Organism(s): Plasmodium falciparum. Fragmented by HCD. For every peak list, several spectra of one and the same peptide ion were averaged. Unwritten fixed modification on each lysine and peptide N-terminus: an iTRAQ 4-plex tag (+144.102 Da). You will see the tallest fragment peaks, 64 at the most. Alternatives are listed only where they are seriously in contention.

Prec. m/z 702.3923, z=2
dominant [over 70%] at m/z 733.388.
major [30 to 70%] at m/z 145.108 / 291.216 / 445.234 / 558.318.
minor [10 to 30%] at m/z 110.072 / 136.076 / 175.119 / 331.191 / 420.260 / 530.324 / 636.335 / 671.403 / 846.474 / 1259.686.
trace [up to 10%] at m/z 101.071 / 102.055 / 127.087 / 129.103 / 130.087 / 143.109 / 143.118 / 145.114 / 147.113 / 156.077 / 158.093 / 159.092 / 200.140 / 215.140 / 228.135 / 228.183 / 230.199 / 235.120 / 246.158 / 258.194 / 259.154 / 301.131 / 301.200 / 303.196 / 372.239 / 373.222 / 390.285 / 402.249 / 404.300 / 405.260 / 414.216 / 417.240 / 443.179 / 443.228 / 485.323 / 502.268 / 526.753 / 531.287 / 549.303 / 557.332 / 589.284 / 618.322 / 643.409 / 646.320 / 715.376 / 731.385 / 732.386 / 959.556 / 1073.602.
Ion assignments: 291.216 [y1 +K] | 420.260 [y2 +E] | 549.303 [y3 +E] | 636.335 [y4 +S] | 733.388 [y5 +P] | 846.474 [y6 +L] | 959.556 [y7 +I] | 1073.602 [y8 +N] | 331.191 [b1 +W] | 445.234 [b2 +N] | 558.318 [b3 +I] | 671.403 [b4 +L] | 402.249 [y2-H2O] | 531.287 [y3-H2O] | 618.322 [y4-H2O] | 715.376 [y5-H2O] | 303.196 [a1] | 417.240 [a2] | 530.324 [a3] | 643.409 [a4] | 200.140 [int NI-CO] | 228.135 [int NI] | 443.179 [int PSEE] | 102.055 [imm(E)] | 159.092 [imm(W)] | 145.108 [whole tag]
Candidate peptides: {"WNILPSEEK": "99%"}
Calculated mass: 1402.7700 Da
Matched intensity: 69%
Stretches of unproven order: none